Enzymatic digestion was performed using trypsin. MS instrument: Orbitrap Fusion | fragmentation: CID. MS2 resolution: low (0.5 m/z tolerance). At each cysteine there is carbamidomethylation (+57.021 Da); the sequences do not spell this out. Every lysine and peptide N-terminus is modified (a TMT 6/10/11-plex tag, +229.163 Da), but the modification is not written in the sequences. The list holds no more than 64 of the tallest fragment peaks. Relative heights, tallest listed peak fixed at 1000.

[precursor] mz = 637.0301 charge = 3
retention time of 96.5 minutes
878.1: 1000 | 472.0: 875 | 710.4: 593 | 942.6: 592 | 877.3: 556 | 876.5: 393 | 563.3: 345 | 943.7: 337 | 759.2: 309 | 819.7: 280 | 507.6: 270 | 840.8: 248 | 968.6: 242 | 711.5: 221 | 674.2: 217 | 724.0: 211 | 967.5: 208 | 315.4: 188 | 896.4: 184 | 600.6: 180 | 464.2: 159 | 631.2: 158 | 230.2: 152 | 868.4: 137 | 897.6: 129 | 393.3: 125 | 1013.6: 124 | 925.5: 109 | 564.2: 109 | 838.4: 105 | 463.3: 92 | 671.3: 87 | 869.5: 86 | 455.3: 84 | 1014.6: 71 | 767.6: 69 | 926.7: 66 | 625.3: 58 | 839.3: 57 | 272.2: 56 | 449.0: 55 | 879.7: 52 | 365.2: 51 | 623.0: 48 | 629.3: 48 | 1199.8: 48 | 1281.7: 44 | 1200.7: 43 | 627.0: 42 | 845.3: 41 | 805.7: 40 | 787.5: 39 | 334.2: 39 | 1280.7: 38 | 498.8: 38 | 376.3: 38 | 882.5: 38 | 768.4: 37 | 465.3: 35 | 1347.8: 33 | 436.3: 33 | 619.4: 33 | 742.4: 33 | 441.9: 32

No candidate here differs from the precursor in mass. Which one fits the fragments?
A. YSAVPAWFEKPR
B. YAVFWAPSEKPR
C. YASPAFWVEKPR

B
Matched b and y ions: 8 for A, 21 for B and 10 for C.

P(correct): 99%
Annotated peaks:
* 272.2 = y(2)
* 629.3 = y(3)
* 315.4 = y(3)++
* 845.3 = y(5)
* 942.6 = y(6)
* 472.0 = y(6)++
* 1013.6 = y(7)
* 507.6 = y(7)++
* 1199.8 = y(8)
* 600.6 = y(8)++
* 674.2 = y(9)++
* 759.2 = y(11)++
* 393.3 = b(1)
* 464.2 = b(2)
* 563.3 = b(3)
* 710.4 = b(4)
* 896.4 = b(5)
* 967.5 = b(6)
* 1280.7 = b(9)
* 819.7 = b(10)++
* 925.5 = y(6)-NH3
* 365.2 = a(1)
* 436.3 = a(2)
* 463.3 = y(6)-NH3++ or y(6)-H2O++
* 868.4 = a(5) or b(11)++
* 631.2 = prec-H2O+++
* 465.3 = b(2) iso1
* 564.2 = b(3) iso1
* 711.5 = b(4) iso1
* 897.6 = b(5) iso1
* 943.7 = y(6) iso1
* 1014.6 = y(7) iso1
* 1200.7 = y(8) iso1